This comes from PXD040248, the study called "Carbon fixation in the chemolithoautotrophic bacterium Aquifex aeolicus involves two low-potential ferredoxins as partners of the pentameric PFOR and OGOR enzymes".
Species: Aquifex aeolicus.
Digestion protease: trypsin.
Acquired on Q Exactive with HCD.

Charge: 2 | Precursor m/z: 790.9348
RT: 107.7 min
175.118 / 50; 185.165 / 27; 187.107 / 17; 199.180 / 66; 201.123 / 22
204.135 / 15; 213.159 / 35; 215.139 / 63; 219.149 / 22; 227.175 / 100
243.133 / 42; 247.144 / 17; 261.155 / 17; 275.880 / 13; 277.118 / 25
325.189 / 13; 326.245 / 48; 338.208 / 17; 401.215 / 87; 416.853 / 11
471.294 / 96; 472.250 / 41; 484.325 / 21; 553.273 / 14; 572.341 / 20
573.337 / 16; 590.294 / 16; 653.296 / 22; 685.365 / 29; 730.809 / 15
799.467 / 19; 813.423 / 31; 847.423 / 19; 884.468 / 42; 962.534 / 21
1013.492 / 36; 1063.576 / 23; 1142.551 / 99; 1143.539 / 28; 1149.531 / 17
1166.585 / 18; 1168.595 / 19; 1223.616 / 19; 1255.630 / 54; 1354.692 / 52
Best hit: LIVIEEAQNVAPER (99%)
PTMs: none | Elemental formula: C69H117N19O23 | Theoretical neutral mass: 1579.8570 Da | Matched intensity: 60% | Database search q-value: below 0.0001 | From protein: PLD phosphodiesterase domain-containing protein (aq_1852, O67704) | Protein's organism: Aquifex aeolicus | Neutral mass: 1579.855 Da | Order not shown by the fragments: N9-V10, P12-E13
Explained peaks:
175.118 / 50 (y1); 185.165 / 27 (int. IV-CO); 187.107 / 17 (?); 199.180 / 66 (a2); 201.123 / 22 (?)
204.135 / 15 (?); 213.159 / 35 (int. IV); 215.139 / 63 (int. IE-CO); 219.149 / 22 (?); 227.175 / 100 (b2)
243.133 / 42 (int. IE); 247.144 / 17 (?); 261.155 / 17 (?); 275.880 / 13 (?); 277.118 / 25 (?)
325.189 / 13 (?); 326.245 / 48 (b3); 338.208 / 17 (?); 401.215 / 87 (y3); 416.853 / 11 (?)
471.294 / 96 (?); 472.250 / 41 (y4); 484.325 / 21 (?); 553.273 / 14 (?); 572.341 / 20 (?)
573.337 / 16 (?); 590.294 / 16 (?); 653.296 / 22 (?); 685.365 / 29 (y6); 730.809 / 15 (?)
799.467 / 19 (?); 813.423 / 31 (y7); 847.423 / 19 (?); 884.468 / 42 (y8); 962.534 / 21 (?)
1013.492 / 36 (y9); 1063.576 / 23 (?); 1142.551 / 99 (y10); 1143.539 / 28 (?); 1149.531 / 17 (?)
1166.585 / 18 (?); 1168.595 / 19 (?); 1223.616 / 19 (?); 1255.630 / 54 (y11); 1354.692 / 52 (y12)